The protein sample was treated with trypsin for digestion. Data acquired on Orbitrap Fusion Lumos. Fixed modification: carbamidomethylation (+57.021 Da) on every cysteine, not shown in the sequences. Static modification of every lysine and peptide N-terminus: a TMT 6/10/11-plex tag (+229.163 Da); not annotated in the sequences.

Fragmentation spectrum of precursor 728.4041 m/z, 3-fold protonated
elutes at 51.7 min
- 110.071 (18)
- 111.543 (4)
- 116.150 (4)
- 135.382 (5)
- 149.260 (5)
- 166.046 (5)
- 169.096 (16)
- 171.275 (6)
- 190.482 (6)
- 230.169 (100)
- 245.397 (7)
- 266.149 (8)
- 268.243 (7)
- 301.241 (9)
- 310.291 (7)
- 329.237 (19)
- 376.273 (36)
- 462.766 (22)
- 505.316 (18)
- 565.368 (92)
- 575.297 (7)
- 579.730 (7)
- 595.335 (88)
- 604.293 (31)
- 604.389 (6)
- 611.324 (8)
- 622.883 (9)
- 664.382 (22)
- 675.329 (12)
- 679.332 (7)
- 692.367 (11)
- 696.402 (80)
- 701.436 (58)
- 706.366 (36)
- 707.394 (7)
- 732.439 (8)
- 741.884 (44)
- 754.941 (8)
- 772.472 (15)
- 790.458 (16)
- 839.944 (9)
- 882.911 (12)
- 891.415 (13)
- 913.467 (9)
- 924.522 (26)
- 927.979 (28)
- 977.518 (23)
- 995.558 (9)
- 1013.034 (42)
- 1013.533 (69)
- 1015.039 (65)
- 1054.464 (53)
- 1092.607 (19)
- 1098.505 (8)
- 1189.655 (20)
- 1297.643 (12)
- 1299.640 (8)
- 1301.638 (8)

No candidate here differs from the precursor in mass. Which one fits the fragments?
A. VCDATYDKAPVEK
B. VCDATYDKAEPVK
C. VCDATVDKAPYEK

Answer: A
Compare the matched b and y ions: 17 for A, 14 for B and 9 for C.

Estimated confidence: near certain
Explained peaks:
* 230.169 = cleaved tag
* 301.241 = a1
* 329.237 = b1
* 376.273 = y1
* 505.316 = y2
* 565.368 = y6^2
* 604.293 = b3
* 604.389 = y3
* 622.883 = y7^2
* 675.329 = b4
* 701.436 = y4
* 706.366 = b8^2
* 707.394 = internal YDKA
* 741.884 = b9^2
* 754.941 = y9^2
* 772.472 = y5
* 790.458 = y10^2
* 839.944 = b11^2
* 927.979 = y12^2
* 1054.464 = b7